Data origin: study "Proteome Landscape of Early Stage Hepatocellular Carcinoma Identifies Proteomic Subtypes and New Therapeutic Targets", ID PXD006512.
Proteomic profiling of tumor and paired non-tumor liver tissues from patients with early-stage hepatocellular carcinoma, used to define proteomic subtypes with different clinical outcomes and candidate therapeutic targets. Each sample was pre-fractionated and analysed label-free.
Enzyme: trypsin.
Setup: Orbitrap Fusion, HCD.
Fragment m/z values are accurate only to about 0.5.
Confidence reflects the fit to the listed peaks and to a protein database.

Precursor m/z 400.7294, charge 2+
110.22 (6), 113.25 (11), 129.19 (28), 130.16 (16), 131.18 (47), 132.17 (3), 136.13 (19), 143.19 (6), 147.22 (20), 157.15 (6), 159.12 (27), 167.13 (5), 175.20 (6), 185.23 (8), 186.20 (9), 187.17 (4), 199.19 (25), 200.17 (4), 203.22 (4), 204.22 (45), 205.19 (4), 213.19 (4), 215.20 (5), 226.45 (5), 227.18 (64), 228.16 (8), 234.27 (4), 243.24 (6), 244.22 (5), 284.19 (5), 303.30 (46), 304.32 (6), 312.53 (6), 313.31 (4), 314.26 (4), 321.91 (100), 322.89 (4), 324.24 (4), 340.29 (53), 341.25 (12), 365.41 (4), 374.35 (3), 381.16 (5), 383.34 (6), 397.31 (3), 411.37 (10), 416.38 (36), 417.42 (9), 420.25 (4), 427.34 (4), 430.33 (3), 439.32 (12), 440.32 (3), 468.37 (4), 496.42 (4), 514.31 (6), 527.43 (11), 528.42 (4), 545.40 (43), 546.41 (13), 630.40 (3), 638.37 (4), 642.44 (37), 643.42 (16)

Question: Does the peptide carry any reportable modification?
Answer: Negative.

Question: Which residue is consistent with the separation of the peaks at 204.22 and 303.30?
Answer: Gap 99.08: valine (V), residue mass 99.07.

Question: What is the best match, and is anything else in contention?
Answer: ASPEIVGK
How sure: 0.99

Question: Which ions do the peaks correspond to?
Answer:
ion	m/z
y6 2+	321.91
a2	131.18
y3	303.30
y2	204.22
y5	545.40
y6	642.44
y4	416.38
y1-H2O	129.19
b2	159.12
y1	147.22
y6 13C	643.42
y5 13C	546.41
y5-H2O	527.43
y2-H2O	186.20
y4 13C	417.42

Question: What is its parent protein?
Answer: Solute carrier organic anion transporter family member 1B1 (SLCO1B1, Q9Y6L6), residues 153 to 160.

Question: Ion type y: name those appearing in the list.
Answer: y1, y2, y3, y4, y5 and y6.

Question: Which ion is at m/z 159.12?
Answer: The peak at m/z 159.12 comes from b2, that is, the first 2 residues (AS), charge 1+.

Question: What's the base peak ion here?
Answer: The m/z 321.91 peak is y6 2+, meaning the last 6 residues (PEIVGK), charge 2+.